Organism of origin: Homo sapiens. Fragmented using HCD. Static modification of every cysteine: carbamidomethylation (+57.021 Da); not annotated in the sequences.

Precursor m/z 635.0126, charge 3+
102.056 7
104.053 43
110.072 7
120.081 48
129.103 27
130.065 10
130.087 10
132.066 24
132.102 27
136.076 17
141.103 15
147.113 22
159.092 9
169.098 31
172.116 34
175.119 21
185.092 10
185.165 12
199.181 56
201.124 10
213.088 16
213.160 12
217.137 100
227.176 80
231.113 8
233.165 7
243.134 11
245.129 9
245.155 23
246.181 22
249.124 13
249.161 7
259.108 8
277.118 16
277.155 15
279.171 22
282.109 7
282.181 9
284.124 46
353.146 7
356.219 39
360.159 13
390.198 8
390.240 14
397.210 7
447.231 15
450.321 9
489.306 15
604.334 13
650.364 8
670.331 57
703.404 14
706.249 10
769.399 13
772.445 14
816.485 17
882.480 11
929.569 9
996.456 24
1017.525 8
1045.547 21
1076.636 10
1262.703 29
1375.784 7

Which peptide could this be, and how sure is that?
MLDPAIGEFILVDKDVK (0.99)

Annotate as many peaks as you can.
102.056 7 imm E
104.053 43 imm M
110.072 7 none
120.081 48 imm F
129.103 27 y1-H2O+
130.065 10 none
130.087 10 y1-NH3+
132.066 24 none
132.102 27 none
136.076 17 none
141.103 15 none
147.113 22 y1+
159.092 9 none
169.098 31 none
172.116 34 none
175.119 21 none
185.092 10 none
185.165 12 none
199.181 56 none
201.124 10 none
213.088 16 none
213.160 12 none
217.137 100 a2+
227.176 80 none
231.113 8 none
233.165 7 none
243.134 11 none
245.129 9 b2+
245.155 23 y4++
246.181 22 y2+
249.124 13 none
249.161 7 none
259.108 8 none
277.118 16 none
277.155 15 none
279.171 22 none
282.109 7 none
282.181 9 int PAI
284.124 46 int DPA
353.146 7 none
356.219 39 none
360.159 13 b3+
390.198 8 none
390.240 14 none
397.210 7 int LDPA
447.231 15 none
450.321 9 none
489.306 15 y4+
604.334 13 y5+
650.364 8 none
670.331 57 none
703.404 14 y6+
706.249 10 none
769.399 13 none
772.445 14 y14++
816.485 17 y7+
882.480 11 none
929.569 9 y8+
996.456 24 none
1017.525 8 none
1045.547 21 none
1076.636 10 y9+
1262.703 29 y11+
1375.784 7 y12+

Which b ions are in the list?
b2 and b3.

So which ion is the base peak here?
The ion at m/z 217.137 is a2+, corresponding to the first 2 residues (ML), charge 1+, minus CO.

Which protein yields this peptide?
Fructose-1,6-bisphosphatase 1 (FBP1, P09467), residues 186 to 202.

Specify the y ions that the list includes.
y1, y2, y4, y5, y6, y7, y8, y9, y11, y12 and y14.